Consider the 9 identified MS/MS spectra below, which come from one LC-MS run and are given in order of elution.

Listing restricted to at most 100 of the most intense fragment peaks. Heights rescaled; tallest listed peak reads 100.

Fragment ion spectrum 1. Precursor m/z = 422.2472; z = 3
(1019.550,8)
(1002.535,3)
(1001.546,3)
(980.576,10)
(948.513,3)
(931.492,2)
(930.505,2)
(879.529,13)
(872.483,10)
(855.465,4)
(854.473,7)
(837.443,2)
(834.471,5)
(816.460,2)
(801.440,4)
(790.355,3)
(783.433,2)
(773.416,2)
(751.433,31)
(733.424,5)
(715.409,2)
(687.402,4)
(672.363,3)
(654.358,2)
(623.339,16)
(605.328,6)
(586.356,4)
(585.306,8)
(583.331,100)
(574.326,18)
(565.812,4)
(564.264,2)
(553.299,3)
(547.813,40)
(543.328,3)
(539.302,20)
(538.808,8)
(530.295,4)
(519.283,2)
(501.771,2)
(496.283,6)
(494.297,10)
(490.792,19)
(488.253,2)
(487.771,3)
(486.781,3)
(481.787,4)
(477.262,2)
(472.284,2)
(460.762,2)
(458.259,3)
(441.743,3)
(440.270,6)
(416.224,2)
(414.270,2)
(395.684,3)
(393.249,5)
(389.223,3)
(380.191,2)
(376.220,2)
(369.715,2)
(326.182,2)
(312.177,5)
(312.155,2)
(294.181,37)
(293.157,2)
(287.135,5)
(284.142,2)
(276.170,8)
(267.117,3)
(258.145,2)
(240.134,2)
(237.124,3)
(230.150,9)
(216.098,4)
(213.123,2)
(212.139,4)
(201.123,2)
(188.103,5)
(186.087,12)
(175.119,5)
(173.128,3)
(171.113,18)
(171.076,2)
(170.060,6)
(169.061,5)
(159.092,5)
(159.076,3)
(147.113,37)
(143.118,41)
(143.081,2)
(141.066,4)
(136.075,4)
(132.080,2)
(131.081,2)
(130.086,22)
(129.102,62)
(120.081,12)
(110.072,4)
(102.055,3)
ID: VANTKKETVFK [0.99]
Mods: none
Elemental formula: C57H97N15O17
From protein: Myomesin-2 (MYOM2, P54296)
Interpreted peaks: 102.055 is immonium E, 120.081 is immonium F, 129.102 is y1-H2O, 130.086 is y1-NH3, 143.118 is a2, 147.113 is y1, 171.113 is b2, 173.128 is TV-CO internal, 186.087 is AN internal, 188.103 is NT-CO internal, 201.123 is TV internal, 212.139 is TK-H2O internal, 216.098 is NT internal, 230.150 is TK internal, 240.134 is KE-H2O internal, 258.145 is KE internal, 276.170 is y2-H2O, 287.135 is ANT internal, 294.181 is y2, 376.220 is y6^2, 389.223 is y10^3, 393.249 is y3, 440.270 is y7^2, 458.259 is KETV internal, 472.284 is NTKK internal, 481.787 is y8-H2O^2, 490.792 is y8^2, 494.297 is y4, 496.283 is b5-H2O, 538.808 is y9-H2O^2, 539.302 is y9-NH3^2, 547.813 is y9^2, 574.326 is y10-H2O^2, 583.331 is y10^2, 605.328 is y5-H2O, 623.339 is y5, 733.424 is y6-H2O, 751.433 is y6, 854.473 is b8-H2O, 872.483 is b8, 879.529 is y7, 980.576 is y8

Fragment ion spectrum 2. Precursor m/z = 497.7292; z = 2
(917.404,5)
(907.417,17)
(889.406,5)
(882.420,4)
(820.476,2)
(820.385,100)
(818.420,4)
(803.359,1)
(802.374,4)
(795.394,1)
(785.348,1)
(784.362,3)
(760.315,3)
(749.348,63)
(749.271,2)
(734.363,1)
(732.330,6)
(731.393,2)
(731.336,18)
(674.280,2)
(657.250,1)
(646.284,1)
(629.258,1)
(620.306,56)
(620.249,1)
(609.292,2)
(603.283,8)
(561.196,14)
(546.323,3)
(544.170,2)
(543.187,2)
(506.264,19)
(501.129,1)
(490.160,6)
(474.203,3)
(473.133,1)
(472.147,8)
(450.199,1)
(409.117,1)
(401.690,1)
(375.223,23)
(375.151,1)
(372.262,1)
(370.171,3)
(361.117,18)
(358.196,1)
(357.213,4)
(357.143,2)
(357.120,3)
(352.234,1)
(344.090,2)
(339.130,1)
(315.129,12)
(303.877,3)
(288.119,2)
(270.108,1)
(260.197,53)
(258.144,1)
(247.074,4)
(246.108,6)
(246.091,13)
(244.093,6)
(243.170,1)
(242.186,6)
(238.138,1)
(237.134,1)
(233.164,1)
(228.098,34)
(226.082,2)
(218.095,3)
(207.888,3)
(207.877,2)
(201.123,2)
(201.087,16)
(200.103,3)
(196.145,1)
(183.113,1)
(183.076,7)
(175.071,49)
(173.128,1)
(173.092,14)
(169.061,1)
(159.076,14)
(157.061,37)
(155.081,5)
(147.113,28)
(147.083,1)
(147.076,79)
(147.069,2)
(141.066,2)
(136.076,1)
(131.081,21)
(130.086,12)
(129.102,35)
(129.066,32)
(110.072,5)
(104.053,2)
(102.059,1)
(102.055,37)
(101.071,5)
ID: SSAENMDLK [0.99]
Mods: none
Elemental formula: C39H67N11O17S
From protein: Reticulon-4 (RTN4, Q9NQC3)
Interpreted peaks: 102.055 is immonium E, 104.053 is immonium M, 129.102 is y1-H2O, 130.086 is y1-NH3, 131.081 is SA-CO internal, 141.066 is SA-H2O internal, 147.076 is a2, 147.113 is y1, 157.061 is b2-H2O, 159.076 is SA internal, 173.092 is AE-CO internal, 175.071 is b2, 183.076 is AE-H2O internal, 201.087 is AE internal, 218.095 is NM-CO internal, 226.082 is EN-H2O internal, 228.098 is b3-H2O, 242.186 is y2-H2O, 243.170 is y2-NH3, 244.093 is EN internal, 246.091 is NM internal, 246.108 is b3, 247.074 is MD internal, 260.197 is y2, 270.108 is SAE-H2O internal, 288.119 is SAE internal, 315.129 is AEN internal, 357.143 is b4-H2O, 357.213 is y3-H2O, 358.196 is y3-NH3, 361.117 is NMD internal, 375.151 is b4, 375.223 is y3, 401.690 is y7-H2O^2, 474.203 is NMDL internal, 490.160 is ENMD internal, 506.264 is y4, 603.283 is y5-NH3, 620.306 is y5, 731.336 is y6-H2O, 749.348 is y6, 802.374 is y7-H2O, 803.359 is y7-NH3, 820.385 is y7, 889.406 is y8-H2O, 907.417 is y8

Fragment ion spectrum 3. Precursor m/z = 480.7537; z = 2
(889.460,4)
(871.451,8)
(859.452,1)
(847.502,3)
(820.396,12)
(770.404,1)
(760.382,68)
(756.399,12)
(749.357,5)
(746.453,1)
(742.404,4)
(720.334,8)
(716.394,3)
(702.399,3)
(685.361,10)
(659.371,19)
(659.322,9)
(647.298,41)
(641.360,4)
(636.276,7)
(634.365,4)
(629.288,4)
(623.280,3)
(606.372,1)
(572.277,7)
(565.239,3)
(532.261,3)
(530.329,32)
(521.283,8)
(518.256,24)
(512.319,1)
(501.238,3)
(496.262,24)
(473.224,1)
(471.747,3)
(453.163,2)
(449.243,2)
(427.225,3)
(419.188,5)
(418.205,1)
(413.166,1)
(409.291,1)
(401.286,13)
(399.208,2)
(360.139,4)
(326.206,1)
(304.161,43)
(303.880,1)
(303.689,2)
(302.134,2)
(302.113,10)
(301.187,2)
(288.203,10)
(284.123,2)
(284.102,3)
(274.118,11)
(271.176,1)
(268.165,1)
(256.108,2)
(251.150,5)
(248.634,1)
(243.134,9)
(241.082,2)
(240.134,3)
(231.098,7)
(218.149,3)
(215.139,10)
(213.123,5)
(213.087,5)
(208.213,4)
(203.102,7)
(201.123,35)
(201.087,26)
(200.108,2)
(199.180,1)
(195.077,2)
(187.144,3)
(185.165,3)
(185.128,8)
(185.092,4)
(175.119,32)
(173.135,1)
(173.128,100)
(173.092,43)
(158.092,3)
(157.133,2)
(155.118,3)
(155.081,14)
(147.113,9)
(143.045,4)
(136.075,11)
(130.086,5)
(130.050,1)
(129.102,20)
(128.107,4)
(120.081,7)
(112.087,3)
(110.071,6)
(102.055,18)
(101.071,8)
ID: TVIEVDER [0.99]
Mods: none
Elemental formula: C40H69N11O16
From protein: Protein Z-dependent protease inhibitor (SERPINA10, Q9UK55)
Interpreted peaks: 102.055 is immonium E, 112.087 is immonium R-NH3, 158.092 is y1-NH3, 173.128 is a2, 175.119 is y1, 201.123 is b2, 304.161 is y2, 419.188 is y3, 471.747 is precursor-H2O^2, 518.256 is y4, 629.288 is y5-H2O, 647.298 is y5, 760.382 is y6, 859.452 is y7
Probable second peptide in the scan: AETEELIR, 2+, precursor 480.75. Ions: 201.087 is b2, 288.203 is y2, 302.134 is b3, 401.286 is y3, 530.329 is y4, 659.371 is y5, 889.460 is y7

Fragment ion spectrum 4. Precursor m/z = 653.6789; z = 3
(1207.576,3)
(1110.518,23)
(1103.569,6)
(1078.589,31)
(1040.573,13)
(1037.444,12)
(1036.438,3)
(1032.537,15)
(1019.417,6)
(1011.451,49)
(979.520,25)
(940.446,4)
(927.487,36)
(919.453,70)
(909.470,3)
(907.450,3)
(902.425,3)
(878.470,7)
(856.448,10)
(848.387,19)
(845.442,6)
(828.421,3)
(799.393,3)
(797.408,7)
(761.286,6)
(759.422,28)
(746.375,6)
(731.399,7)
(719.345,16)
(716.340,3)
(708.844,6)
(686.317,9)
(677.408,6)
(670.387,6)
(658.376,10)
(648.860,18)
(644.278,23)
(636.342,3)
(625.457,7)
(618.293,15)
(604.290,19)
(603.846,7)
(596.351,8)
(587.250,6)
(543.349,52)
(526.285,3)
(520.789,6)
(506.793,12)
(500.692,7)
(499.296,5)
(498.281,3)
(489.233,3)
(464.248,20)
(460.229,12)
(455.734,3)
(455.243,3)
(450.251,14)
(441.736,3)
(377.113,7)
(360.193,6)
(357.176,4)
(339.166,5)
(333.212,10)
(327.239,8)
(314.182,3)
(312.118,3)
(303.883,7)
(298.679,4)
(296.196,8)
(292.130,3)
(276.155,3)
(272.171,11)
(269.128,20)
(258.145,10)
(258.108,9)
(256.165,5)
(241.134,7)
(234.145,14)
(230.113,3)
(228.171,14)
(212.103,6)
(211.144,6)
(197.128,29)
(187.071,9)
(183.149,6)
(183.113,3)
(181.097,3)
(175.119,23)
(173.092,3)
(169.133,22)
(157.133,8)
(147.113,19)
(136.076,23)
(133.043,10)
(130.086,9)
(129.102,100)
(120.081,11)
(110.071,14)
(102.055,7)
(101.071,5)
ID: KNAKEVGEAIC[Carbamidomethyl]TDPLVSK [0.99]
Mods: carbamidomethylation on C11
Elemental formula: C83H143N23O29S
From protein: Succinate-semialdehyde dehydrogenase, mitochondrial (ALDH5A1, P51649)
Interpreted peaks: 102.055 is immonium E, 129.102 is y1-H2O, 130.086 is y1-NH3, 133.043 is immonium C(cam), 147.113 is y1, 234.145 is y2, 258.108 is GEA internal, 314.182 is b3, 333.212 is y3, 357.176 is VGEA internal, 377.113 is C[Carbamidomethyl]TD internal, 455.243 is b9-H2O^2, 455.734 is b9-NH3^2, 460.229 is y8^2, 464.248 is b9^2, 520.789 is b10^2, 543.349 is y5, 658.376 is y6, 670.387 is b6, 708.844 is b13^2, 759.422 is y7, 856.448 is b8, 902.425 is y8-NH3, 907.450 is y17-NH3^2, 909.470 is b9-H2O, 919.453 is y8, 927.487 is b9, 1032.537 is y9, 1040.573 is b10, 1103.569 is y10

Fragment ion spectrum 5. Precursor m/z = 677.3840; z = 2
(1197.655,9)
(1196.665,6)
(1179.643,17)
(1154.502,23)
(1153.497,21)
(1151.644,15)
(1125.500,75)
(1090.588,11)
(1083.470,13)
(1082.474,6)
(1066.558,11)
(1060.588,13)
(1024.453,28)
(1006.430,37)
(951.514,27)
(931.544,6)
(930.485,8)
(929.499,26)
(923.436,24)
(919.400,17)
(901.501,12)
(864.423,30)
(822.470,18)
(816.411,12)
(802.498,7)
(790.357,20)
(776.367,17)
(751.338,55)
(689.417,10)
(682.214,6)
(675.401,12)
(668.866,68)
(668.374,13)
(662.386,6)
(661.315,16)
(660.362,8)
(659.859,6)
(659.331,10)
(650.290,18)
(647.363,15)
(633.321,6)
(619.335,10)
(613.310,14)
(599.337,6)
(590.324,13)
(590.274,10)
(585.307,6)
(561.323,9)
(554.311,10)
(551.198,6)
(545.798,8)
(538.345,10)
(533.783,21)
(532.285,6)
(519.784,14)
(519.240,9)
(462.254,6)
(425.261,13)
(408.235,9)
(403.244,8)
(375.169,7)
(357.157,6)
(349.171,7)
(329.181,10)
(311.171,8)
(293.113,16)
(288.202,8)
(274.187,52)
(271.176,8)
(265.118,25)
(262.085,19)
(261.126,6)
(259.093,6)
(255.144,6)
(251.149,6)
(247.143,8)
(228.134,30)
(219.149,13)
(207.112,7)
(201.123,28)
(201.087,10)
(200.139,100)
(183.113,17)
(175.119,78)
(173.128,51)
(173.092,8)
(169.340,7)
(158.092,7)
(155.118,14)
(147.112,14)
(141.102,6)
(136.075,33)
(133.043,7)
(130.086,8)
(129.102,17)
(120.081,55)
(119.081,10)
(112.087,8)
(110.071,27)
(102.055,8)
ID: VFREFHLHLR [0.99]
Mods: none
Elemental formula: C64H96N20O13
Interpreted peaks: 102.055 is immonium E, 110.071 is immonium H, 112.087 is immonium R-NH3, 120.081 is immonium F, 158.092 is y1-NH3, 175.119 is y1, 219.149 is a2, 247.143 is b2, 271.176 is y2-NH3, 288.202 is y2, 403.244 is b3, 408.235 is y3-NH3, 425.261 is y3, 532.285 is b4, 533.783 is b8^2, 538.345 is y4, 545.798 is y8-NH3^2, 554.311 is y8^2, 590.324 is b9^2, 619.335 is y9-NH3^2, 668.374 is precursor-H2O^2, 668.866 is precursor-NH3^2, 675.401 is y5, 816.411 is b6, 822.470 is y6, 901.501 is a7, 929.499 is b7, 951.514 is y7, 1066.558 is b8, 1090.588 is y8-NH3, 1151.644 is a9, 1179.643 is b9
Probable second peptide in the scan: YEEEIKVLSDK, 2+, precursor 676.85. Ions: 147.112 is y1, 293.113 is b2, 349.171 is y3, 462.254 is y4, 551.198 is b4, 561.323 is y5, 689.417 is y6, 802.498 is y7, 931.544 is y8, 1060.588 is y9

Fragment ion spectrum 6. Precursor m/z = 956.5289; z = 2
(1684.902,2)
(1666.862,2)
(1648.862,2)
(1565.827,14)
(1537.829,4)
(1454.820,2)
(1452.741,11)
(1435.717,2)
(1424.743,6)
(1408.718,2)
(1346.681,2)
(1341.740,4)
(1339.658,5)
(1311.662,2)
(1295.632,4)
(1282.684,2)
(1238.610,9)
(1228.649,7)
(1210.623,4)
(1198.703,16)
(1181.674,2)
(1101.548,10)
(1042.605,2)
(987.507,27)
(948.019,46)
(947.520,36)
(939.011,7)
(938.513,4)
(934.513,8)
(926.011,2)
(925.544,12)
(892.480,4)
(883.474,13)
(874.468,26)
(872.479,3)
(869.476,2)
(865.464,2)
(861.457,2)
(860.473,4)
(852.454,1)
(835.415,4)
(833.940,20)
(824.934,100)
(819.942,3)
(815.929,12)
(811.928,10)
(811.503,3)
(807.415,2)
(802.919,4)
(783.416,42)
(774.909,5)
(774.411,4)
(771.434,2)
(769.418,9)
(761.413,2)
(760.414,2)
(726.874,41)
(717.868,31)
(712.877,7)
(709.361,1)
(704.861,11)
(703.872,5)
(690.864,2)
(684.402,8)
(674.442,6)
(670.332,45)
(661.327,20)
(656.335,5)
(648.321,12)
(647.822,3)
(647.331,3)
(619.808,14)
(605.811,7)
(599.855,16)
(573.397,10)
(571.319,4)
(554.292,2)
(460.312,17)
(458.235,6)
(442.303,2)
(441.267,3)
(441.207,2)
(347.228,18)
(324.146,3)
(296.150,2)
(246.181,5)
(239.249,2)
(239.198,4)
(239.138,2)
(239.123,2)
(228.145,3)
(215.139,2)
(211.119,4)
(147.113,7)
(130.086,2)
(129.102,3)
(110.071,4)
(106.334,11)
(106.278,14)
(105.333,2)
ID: ARTEIISTDNHTLLTVK [0.99]
Mods: none
Elemental formula: C82H142N24O28
From protein: Titin (TTN, Q8WZ42)
Interpreted peaks: 110.071 is immonium H, 129.102 is y1-H2O, 130.086 is y1-NH3, 147.113 is y1, 211.119 is b2-NH3, 215.139 is TL internal, 228.145 is b2, 246.181 is y2, 347.228 is y3, 441.207 is b4-NH3, 442.303 is y4-H2O, 458.235 is b4, 460.312 is y4, 554.292 is b5-NH3, 571.319 is b5, 573.397 is y5, 619.808 is b11^2, 661.327 is b12-H2O^2, 670.332 is b12^2, 674.442 is y6, 684.402 is b6, 717.868 is b13-H2O^2, 726.874 is b13^2, 771.434 is b7, 774.411 is b14-H2O^2, 774.909 is b14-NH3^2, 783.416 is b14^2, 811.503 is y7, 824.934 is b15-H2O^2, 833.940 is b15^2, 872.479 is b8, 874.468 is b16-H2O^2, 883.474 is b16^2, 925.544 is y8, 947.520 is precursor-H2O^2, 948.019 is precursor-NH3^2, 987.507 is b9, 1101.548 is b10, 1210.623 is a11, 1228.649 is y11, 1238.610 is b11, 1311.662 is a12, 1339.658 is b12, 1341.740 is y12, 1424.743 is a13, 1435.717 is b13-NH3, 1452.741 is b13, 1454.820 is y13, 1537.829 is a14, 1565.827 is b14, 1648.862 is b15-H2O, 1666.862 is b15, 1684.902 is y15

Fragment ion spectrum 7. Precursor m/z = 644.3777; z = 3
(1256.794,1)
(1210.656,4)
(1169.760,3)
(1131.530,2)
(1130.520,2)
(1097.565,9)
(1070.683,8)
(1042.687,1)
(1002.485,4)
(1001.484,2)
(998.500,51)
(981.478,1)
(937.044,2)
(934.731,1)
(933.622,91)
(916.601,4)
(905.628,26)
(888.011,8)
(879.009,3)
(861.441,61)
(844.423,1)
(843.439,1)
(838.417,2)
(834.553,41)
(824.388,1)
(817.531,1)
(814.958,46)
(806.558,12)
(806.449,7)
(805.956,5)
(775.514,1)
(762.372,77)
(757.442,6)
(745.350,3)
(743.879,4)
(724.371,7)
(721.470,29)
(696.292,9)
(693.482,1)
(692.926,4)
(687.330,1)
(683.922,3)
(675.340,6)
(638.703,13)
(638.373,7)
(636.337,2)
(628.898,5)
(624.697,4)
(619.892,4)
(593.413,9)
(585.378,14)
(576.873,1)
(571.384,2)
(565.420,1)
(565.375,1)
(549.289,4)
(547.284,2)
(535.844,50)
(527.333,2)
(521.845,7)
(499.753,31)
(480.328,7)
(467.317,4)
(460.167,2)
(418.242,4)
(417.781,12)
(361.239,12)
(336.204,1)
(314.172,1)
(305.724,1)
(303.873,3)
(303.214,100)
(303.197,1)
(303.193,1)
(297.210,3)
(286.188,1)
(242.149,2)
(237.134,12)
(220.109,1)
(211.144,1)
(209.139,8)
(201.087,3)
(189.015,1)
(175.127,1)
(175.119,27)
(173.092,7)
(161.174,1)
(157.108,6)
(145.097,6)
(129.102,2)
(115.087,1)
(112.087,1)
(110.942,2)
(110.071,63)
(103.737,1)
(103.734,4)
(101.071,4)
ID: RPLILQLVHVSQEDKR [0.99]
Mods: none
Elemental formula: C85H147N27O24
From protein: Dynamin-1-like protein (DNM1L, O00429)
Interpreted peaks: 101.071 is immonium Q, 110.071 is immonium H, 112.087 is immonium R-NH3, 157.108 is y1-H2O, 175.119 is y1, 211.144 is PL internal, 237.134 is b2-NH3, 242.149 is LQ internal, 286.188 is y2-NH3, 297.210 is b5^2, 303.214 is y2, 336.204 is VHV internal, 361.239 is b6^2, 417.781 is b7^2, 418.242 is y3, 460.167 is SQED internal, 467.317 is b8^2, 480.328 is b4, 499.753 is y8^2, 527.333 is b9-NH3^2, 535.844 is b9^2, 547.284 is y4, 549.289 is y9^2, 565.420 is a5, 585.378 is b10^2, 593.413 is b5, 619.892 is b11-H2O^2, 628.898 is b11^2, 638.373 is precursor-H2O^3, 638.703 is precursor-NH3^3, 675.340 is y5, 683.922 is b12-H2O^2, 692.926 is b12^2, 721.470 is b6, 745.350 is y6-NH3, 757.442 is b13^2, 762.372 is y6, 805.956 is b14-H2O^2, 806.449 is b14-NH3^2, 806.558 is a7, 814.958 is b14^2, 817.531 is b7-NH3, 834.553 is b7, 843.439 is y7-H2O, 861.441 is y7, 879.009 is b15^2, 888.011 is y15^2, 905.628 is a8, 916.601 is b8-NH3, 933.622 is b8, 981.478 is y8-NH3, 998.500 is y8, 1042.687 is a9, 1070.683 is b9, 1097.565 is y9, 1169.760 is b10, 1210.656 is y10

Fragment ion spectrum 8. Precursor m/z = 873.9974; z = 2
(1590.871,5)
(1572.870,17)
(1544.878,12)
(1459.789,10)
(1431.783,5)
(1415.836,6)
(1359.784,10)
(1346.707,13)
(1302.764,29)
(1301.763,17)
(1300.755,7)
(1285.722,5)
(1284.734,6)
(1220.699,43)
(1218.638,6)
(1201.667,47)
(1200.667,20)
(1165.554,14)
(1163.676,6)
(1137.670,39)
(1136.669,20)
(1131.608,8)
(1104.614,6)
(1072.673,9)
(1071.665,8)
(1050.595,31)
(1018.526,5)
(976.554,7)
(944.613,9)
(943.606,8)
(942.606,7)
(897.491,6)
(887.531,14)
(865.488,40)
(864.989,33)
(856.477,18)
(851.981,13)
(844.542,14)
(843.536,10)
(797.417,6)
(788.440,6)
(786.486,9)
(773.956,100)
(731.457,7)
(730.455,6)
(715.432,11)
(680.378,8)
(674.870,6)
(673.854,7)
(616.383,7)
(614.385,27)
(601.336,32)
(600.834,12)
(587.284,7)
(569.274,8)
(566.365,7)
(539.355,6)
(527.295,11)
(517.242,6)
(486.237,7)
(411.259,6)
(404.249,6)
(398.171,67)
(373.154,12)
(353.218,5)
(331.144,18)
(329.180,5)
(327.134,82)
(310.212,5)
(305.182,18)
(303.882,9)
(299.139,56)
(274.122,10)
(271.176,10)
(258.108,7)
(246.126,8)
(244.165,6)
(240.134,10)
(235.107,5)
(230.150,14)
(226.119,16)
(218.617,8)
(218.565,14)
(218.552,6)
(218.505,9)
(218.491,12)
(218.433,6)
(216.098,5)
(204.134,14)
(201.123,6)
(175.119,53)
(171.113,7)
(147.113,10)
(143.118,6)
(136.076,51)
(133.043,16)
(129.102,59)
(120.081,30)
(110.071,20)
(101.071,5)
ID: AEGLRGIYTGLSAGLLR [0.99]
Mods: none
Elemental formula: C77H131N23O23
From protein: Mitochondrial 2-oxoglutarate/malate carrier protein (SLC25A11, Q02978)
Interpreted peaks: 136.076 is immonium Y, 175.119 is y1, 216.098 is SAG internal, 258.108 is b3, 271.176 is y2-NH3, 329.180 is GLSA internal, 527.295 is b5, 616.383 is y6, 673.854 is b14^2, 680.378 is b7-NH3, 773.956 is y15^2, 786.486 is y8, 864.989 is precursor-H2O^2, 865.488 is precursor-NH3^2, 887.531 is y9, 1018.526 is b10, 1050.595 is y10, 1131.608 is b11, 1163.676 is y11, 1218.638 is b12, 1220.699 is y12, 1346.707 is b14, 1359.784 is y13-NH3, 1459.789 is b15, 1544.878 is a16, 1572.870 is b16

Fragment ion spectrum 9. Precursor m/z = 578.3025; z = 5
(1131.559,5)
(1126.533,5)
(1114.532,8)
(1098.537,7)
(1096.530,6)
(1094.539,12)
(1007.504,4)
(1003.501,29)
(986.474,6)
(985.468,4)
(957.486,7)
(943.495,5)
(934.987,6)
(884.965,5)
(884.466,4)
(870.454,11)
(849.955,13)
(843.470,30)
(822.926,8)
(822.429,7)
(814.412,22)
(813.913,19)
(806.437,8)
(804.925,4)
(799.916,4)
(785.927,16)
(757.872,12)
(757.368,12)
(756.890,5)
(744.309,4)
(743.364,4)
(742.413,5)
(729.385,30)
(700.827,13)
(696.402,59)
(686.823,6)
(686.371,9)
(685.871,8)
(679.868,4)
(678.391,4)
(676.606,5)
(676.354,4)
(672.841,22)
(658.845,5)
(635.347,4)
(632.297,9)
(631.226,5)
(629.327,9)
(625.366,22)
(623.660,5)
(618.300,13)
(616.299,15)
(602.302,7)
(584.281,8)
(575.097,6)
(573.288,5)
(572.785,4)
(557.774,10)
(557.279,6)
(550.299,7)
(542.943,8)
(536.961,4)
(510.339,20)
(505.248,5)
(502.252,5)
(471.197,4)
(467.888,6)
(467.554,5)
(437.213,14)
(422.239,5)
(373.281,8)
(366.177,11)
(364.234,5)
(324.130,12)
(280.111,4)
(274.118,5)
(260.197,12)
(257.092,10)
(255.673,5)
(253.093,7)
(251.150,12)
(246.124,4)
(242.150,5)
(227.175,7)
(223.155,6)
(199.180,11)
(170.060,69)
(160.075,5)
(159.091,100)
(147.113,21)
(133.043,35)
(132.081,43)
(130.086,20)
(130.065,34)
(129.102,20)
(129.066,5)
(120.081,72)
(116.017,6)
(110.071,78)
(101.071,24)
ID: WSTIDRWPTHHLLIQC[Carbamidomethyl]FADHILK [0.99]
Mods: carbamidomethylation on C16
Elemental formula: C134H199N37O33S
From protein: Ferrochelatase, mitochondrial (FECH, P22830)
Interpreted peaks: 101.071 is immonium Q, 110.071 is immonium H, 120.081 is immonium F, 129.102 is y1-H2O, 130.086 is y1-NH3, 133.043 is immonium C(cam), 147.113 is y1, 159.091 is immonium W, 199.180 is LL-CO internal, 223.155 is HL-CO internal, 227.175 is LL internal, 242.150 is IQ internal, 246.124 is a2, 251.150 is HL internal, 253.093 is DH internal, 255.673 is y4^2, 260.197 is y2, 274.118 is b2, 324.130 is ADH internal, 364.234 is HLL internal, 366.177 is DHI internal, 373.281 is y3, 422.239 is y7^2, 437.213 is ADHI internal, 471.197 is FADH internal, 502.252 is y8^2, 510.339 is y4, 557.279 is y9-H2O^2, 557.774 is y9-NH3^2, 625.366 is y5, 632.297 is b10-NH3^2, 678.391 is y6-H2O, 696.402 is y6, 700.827 is b11-NH3^2, 757.368 is b12-NH3^2, 757.872 is b12-NH3^2 13C, 813.913 is b13-NH3^2, 814.412 is b13-NH3^2 13C, 822.429 is b13^2, 822.926 is b13^2 13C, 843.470 is y7, 870.454 is b14-NH3^2, 986.474 is y8-NH3, 1003.501 is y8, 1114.532 is y9-NH3, 1126.533 is b9-NH3, 1131.559 is y9

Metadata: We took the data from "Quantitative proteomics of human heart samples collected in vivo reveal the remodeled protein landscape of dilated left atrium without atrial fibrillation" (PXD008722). organism=Homo sapiens. Sample details: material: right atrium biopsy; clinical group: mitral valve regurgitation; fraction: 6. Proteins were digested with trypsin. Note that the data were acquired on Q Exactive with HCD fragmentation.